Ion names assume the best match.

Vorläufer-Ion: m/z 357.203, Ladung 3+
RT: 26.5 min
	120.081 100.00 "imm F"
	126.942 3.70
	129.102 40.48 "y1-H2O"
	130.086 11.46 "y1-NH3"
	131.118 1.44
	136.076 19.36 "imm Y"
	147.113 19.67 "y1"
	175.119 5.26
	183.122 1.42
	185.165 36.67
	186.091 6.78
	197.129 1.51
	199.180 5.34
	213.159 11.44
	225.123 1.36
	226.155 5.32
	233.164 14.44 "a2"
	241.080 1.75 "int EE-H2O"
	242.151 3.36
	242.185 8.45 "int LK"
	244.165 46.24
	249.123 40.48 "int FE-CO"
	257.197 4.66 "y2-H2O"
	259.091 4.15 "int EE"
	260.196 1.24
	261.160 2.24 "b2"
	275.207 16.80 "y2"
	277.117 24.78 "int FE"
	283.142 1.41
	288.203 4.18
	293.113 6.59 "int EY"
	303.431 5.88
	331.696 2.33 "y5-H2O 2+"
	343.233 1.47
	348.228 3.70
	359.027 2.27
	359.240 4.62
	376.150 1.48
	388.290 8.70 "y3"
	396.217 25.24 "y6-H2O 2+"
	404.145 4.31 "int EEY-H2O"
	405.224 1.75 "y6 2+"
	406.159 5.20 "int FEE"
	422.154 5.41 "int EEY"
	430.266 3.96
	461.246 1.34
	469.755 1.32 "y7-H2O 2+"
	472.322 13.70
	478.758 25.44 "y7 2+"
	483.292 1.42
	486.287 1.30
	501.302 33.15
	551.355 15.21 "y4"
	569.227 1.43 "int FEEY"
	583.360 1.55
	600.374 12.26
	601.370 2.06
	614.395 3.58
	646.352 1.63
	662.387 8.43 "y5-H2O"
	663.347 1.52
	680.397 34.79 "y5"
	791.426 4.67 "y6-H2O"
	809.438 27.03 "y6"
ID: IFEEYLKK, probability 0.99
PTMs: none
Chemical formula: C52H80N10O14
Theoretical neutral mass: 1068.5855 Da
Intensity explained: 68%
Measured neutral mass: 1068.587 Da
Residues the ladder does not order: none

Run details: Digestion of the proteins employed trypsin. Fragment ions were generated by HCD.